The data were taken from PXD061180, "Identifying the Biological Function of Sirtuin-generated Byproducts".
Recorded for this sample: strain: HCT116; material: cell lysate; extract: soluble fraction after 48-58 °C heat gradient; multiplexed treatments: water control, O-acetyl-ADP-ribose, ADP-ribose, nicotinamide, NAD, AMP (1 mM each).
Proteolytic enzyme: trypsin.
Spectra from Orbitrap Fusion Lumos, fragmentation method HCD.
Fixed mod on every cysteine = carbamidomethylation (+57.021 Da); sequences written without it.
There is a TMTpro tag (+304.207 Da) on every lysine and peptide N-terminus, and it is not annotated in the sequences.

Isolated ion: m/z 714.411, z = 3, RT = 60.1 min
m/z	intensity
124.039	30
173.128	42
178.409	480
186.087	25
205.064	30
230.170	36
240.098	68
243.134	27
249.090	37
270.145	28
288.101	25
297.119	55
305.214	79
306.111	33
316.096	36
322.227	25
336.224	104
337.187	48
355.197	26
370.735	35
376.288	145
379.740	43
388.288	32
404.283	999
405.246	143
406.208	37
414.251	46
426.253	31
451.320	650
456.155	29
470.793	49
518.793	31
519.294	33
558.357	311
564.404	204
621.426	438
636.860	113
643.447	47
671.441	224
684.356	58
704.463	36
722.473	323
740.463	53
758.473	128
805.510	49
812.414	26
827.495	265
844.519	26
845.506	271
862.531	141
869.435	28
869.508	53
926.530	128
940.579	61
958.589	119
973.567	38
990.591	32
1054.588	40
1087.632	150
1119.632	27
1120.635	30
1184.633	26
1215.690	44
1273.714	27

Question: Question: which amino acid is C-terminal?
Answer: The residue is lysine (K).

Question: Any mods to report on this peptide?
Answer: Yes; oxidation on M11.

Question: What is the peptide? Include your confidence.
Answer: {"VPGISSIEQGM[Oxidation]TGLK": 0.99}

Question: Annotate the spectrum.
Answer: 186.087 -> int(QG); 205.064 -> int(GM[Oxidation]); 243.134 -> int(IE); 249.090 -> int(M[Oxidation]T); 288.101 -> int(GM[Oxidation]T-H2O); 305.214 -> tag ion; 306.111 -> int(GM[Oxidation]T); 355.197 -> int(PGIS); 376.288 -> a1; 404.283 -> b1; 426.253 -> y5-H2O²⁺; 451.320 -> y1; 518.793 -> y7-H2O²⁺; 519.294 -> y7-H2O²⁺ isotope; 558.357 -> b3; 564.404 -> y2; 621.426 -> y3; 643.447 -> a4; 671.441 -> b4; 704.463 -> y4-H2O; 722.473 -> y4; 740.463 -> b5-H2O; 758.473 -> b5; 805.510 -> y5-CH4SO; 827.495 -> b6-H2O; 845.506 -> b6; 862.531 -> y6-CH4SO; 869.508 -> y5; 926.530 -> y6; 940.579 -> b7-H2O; 958.589 -> b7; 990.591 -> y7-CH4SO; 1054.588 -> y7; 1087.632 -> b8; 1119.632 -> y8-CH4SO; 1120.635 -> y8-CH4SO isotope; 1215.690 -> b9

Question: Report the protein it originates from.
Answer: YTH domain-containing family protein 3 (YTHDF3, Q7Z739), residues 181 to 195.